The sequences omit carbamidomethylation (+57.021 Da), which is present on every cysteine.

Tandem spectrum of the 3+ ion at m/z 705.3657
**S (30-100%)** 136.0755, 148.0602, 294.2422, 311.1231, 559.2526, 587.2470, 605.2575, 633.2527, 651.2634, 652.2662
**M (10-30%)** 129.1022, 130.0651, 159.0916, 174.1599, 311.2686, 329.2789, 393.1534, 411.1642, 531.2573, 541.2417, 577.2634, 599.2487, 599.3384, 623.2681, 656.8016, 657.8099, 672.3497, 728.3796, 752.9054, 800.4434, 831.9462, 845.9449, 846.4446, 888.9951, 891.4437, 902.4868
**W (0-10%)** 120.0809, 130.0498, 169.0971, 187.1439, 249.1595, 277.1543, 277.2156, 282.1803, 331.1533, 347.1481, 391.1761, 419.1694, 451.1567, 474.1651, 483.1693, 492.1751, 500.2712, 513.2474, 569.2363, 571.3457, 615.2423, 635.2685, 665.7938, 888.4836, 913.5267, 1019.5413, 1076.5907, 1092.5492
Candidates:
  KEELVEYKPALFGWIYE, 99%
Modifications: none
Formula: C103H148N20O28
Mass error: -0.9 ppm
Share of listed intensity explained: 37%
Cleavages seen: 9 of 16
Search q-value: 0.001
Neutral mass: 2113.075 Da
Stretches of unproven order: K1-L4, P9-G13
Explained peaks: 148.0602 = y1 | 311.1231 = y2 | 500.2712 = b4 | 599.3384 = b5 | 728.3796 = b6 | 891.4437 = b7 | 1019.5413 = b8 | 752.9054 = b13^2 | 845.9449 = b14^2 | 902.4868 = b15^2 | 130.0498 = y1-H2O | 571.3457 = a5 | 282.1803 = int PAL | 391.1761 = int FGW | 672.3497 = int PALFGW | 120.0809 = imm(F) | 136.0755 = imm(Y) | 159.0916 = imm(W) | 846.4446 = b14^2 13C

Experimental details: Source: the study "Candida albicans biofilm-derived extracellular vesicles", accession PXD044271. The sample derives from Candida albicans. Proteomic identification of proteins carried by extracellular vesicles isolated from 48-h biofilms of Candida albicans, used to study the vesicles' roles in caspofungin tolerance, biofilm detachment and proteolytic activity. The deposited run covers vesicles from strain SC5314. The sample: strain: SC5314; material: biofilm-derived extracellular vesicles; medium: RPMI 1640 with HEPES; time: 48 h biofilm growth. Protease used: trypsin. Acquisition was done on Q Exactive HF.